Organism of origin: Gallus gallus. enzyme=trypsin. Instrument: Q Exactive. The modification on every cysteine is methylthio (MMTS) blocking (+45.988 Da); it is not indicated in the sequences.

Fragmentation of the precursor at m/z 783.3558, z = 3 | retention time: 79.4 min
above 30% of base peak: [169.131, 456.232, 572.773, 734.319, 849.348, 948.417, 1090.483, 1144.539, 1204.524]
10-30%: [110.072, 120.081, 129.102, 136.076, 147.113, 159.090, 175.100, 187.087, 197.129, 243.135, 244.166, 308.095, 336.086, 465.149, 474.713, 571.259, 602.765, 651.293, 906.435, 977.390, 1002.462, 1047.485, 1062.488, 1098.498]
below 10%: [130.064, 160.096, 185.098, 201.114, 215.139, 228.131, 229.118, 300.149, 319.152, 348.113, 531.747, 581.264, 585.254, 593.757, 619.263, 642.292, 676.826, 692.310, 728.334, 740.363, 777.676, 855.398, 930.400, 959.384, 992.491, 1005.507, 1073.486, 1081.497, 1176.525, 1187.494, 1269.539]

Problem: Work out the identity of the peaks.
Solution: 110.07 = imm(H) | 120.08 = imm(F) | 136.08 = imm(Y) | 197.13 = internal PV | 456.23 = y4 | 474.71 = y8^2 | 571.26 = y5 | 572.77 = y10^2 | 593.76 = b11-H2O^2 | 602.77 = b11^2 | 642.29 = b12-H2O^2 | 651.29 = b12^2 | 692.31 = b13-NH3^2 | 734.32 = y6 | 777.68 = p-NH3^3 | 849.35 = y7 | 930.40 = y8-H2O | 948.42 = y8 | 959.38 = b9-H2O | 977.39 = b9 | 1047.49 = y9 | 1062.49 = a10 | 1090.48 = b10 | 1144.54 = y10 | 1176.53 = a11 | 1187.49 = b11-NH3 | 1204.52 = b11

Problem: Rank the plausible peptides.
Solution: DSFDDRGPSLNPVVDYDHGSR
Confidence: 99%
Not ruled out: nothing close

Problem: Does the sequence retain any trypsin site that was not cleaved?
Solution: No cut occurred after R6, so the count is 1.

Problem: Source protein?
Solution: Matrin-3 (MATR3, A0A8V0XTL6), residues 182 to 202 (other genes whose proteins hold it: 1).

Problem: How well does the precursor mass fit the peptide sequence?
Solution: The mass error is -0.4 ppm, as the calculated m/z is 783.3561.